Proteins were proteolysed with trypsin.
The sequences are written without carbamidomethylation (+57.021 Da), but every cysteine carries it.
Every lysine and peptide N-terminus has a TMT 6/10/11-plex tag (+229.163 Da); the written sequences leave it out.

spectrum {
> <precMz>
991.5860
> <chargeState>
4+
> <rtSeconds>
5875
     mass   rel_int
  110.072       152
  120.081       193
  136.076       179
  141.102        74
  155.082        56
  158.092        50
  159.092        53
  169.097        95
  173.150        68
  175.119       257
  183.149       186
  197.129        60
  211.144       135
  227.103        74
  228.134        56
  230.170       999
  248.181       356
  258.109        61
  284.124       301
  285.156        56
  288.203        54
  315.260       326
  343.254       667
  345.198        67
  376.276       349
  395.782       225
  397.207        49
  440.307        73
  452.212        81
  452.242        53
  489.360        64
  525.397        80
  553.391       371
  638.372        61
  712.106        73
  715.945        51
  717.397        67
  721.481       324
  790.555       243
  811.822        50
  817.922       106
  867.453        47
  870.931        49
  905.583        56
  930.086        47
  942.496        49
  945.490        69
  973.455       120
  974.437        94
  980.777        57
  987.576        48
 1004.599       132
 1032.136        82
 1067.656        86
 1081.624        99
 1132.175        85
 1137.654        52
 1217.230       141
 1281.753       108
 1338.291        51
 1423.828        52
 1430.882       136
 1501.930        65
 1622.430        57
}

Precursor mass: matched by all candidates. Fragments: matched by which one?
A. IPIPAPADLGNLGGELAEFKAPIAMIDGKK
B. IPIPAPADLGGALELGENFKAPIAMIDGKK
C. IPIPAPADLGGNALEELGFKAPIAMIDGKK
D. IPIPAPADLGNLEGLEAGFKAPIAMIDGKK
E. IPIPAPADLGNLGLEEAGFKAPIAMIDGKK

D

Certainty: very strong
Assignments: 230.170 -> cleaved tag; 343.254 -> b1; 553.391 -> b3; 376.276 -> y1; 315.260 -> a1; 721.481 -> b5; 284.124 -> internal PAD; 790.555 -> y3; 395.782 -> y3++; 120.081 -> immonium F; 183.149 -> internal PI-CO; 1217.230 -> y17++; 1430.882 -> y9; 211.144 -> internal PI; 1004.599 -> b8; 1281.753 -> y18++; 1081.624 -> y25+++; 169.097 -> internal PA; 1067.656 -> y14++; 1132.175 -> y15++; 1032.136 -> y13++; 452.212 -> internal PAPAD; 525.397 -> a3; 141.102 -> internal PA-CO; 712.106 -> y14+++; 440.307 -> b2; 1501.930 -> y10; 258.109 -> internal EAG; 905.583 -> y4; 228.134 -> internal NL; 285.156 -> internal LGN; 1423.828 -> y21++; 1137.654 -> y27+++; 1338.291 -> y19++; 715.945 -> y9++; 811.822 -> y17+++; 397.207 -> internal PADL; 930.086 -> y11++